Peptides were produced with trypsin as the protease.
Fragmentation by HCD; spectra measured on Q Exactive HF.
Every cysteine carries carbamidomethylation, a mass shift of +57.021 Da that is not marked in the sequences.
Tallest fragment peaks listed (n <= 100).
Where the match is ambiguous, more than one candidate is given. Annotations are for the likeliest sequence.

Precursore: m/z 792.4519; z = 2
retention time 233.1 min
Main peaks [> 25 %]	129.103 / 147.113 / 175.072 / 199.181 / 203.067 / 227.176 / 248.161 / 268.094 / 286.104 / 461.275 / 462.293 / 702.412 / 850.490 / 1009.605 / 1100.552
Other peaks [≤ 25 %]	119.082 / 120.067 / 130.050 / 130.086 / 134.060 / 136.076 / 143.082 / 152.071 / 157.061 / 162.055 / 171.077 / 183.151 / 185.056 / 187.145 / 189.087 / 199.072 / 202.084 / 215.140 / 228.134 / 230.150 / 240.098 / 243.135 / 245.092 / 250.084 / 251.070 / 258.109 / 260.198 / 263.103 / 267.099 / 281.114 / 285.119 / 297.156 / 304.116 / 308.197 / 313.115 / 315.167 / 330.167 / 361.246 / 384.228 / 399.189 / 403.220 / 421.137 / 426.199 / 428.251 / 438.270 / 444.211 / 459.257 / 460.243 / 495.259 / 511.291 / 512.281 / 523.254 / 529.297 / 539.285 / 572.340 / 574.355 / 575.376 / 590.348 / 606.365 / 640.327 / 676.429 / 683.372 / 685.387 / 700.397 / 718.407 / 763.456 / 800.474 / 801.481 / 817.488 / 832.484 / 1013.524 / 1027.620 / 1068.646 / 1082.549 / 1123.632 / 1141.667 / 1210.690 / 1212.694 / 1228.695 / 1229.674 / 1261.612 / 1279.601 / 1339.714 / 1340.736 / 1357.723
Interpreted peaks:
- 129.10: y1-H2O
- 130.09: y1-NH3
- 147.11: y1
- 199.18: a2
- 202.08: int SGG
- 227.18: b2
- 228.13: int LGG
- 260.20: y2
- 315.17: int LGGS
- 330.17: int LES
- 461.28: y5
- 539.29: b6-H2O
- 574.36: y6
- 685.39: y7-NH3
- 702.41: y7
- 801.48: y8
- 1009.61: y10-H2O
- 1027.62: y10
- 1123.63: b11
- 1141.67: y12
- 1210.69: y13-H2O
- 1228.70: y13
- 1339.71: y14-H2O
- 1357.72: y14
Leading candidate: LLESGGP(ox)LVQLGGSLK
Probability: 70%
Also possible: none close
Precursor neutral mass: 1582.889 Da